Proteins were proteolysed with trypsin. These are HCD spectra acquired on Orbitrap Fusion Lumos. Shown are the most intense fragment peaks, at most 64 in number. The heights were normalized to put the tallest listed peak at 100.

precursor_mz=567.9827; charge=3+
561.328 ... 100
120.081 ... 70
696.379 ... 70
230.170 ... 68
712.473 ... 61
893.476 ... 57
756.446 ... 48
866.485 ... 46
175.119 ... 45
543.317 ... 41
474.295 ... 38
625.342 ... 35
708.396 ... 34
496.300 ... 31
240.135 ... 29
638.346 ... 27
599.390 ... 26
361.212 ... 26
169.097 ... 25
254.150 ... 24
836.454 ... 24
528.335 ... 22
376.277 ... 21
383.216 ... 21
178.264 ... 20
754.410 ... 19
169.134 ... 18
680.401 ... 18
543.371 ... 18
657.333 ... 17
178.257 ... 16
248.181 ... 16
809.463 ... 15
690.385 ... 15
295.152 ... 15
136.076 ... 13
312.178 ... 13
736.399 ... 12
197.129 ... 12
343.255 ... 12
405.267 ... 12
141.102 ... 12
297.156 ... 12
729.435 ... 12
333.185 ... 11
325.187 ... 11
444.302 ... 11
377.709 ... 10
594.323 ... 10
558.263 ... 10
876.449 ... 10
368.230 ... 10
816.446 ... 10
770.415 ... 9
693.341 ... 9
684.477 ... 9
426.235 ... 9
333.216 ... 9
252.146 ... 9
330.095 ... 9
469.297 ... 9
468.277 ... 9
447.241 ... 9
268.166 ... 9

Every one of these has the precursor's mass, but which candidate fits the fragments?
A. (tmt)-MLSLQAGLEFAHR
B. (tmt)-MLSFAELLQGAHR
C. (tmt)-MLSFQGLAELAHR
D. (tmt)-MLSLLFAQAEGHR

C, i.e. (tmt)-MLSFQGLAELAHR. The b and y ions that match come to 6 for A, 7 for B, 14 for C and 5 for D.

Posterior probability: 0.99
Explained peaks: 120.08 [Imm-F], 175.12 [y1], 230.17 [cleaved tag], 295.15 [y2-NH3], 312.18 [y2], 333.22 [a1], 361.21 [b1], 383.22 [y3], 474.30 [b2], 496.30 [y4], 543.32 [b3-H2O], 561.33 [b3], 625.34 [y5], 680.40 [a4], 690.39 [b4-H2O], 696.38 [y6], 708.40 [b4], 809.46 [y7], 836.45 [b5], 866.49 [y8], 876.45 [b6-NH3], 893.48 [b6]